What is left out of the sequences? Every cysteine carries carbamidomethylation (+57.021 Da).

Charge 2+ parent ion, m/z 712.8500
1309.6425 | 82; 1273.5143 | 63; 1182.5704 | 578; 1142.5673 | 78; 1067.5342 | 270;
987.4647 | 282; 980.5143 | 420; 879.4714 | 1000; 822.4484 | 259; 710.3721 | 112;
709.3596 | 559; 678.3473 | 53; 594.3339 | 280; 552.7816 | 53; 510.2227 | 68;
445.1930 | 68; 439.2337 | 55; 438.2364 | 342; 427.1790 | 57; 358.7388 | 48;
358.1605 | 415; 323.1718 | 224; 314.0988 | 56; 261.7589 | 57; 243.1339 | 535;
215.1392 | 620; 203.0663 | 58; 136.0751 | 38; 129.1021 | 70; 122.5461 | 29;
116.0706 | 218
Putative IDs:
1) IEDSTGLN(deam)RPGPAP - probable, 90%
PTMs: deamidation on N8
Elemental formula: C60H97N17O23
Explained intensity: 89%
Bond coverage: 9 of 13
Protein match: Ribosome quality control complex subunit TCF25 (TCF25, Q9BQ70)
Neutral mass: 1423.685 Da
Residues whose order the peaks leave open: I1-E2, P10-A13
Assigned peaks: 116.0706 -> y1; 438.2364 -> y5; 594.3339 -> y6; 709.3596 -> y7; 822.4484 -> y8; 879.4714 -> y9; 980.5143 -> y10; 1067.5342 -> y11; 1182.5704 -> y12; 243.1339 -> b2; 358.1605 -> b3; 445.1930 -> b4; 987.4647 -> b9; 1309.6425 -> b13; 323.1718 -> y4-18; 427.1790 -> b4-18; 215.1392 -> a2; 203.0663 -> internal DS

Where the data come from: Material from Homo sapiens was analysed. Spectra were acquired by HCD fragmentation.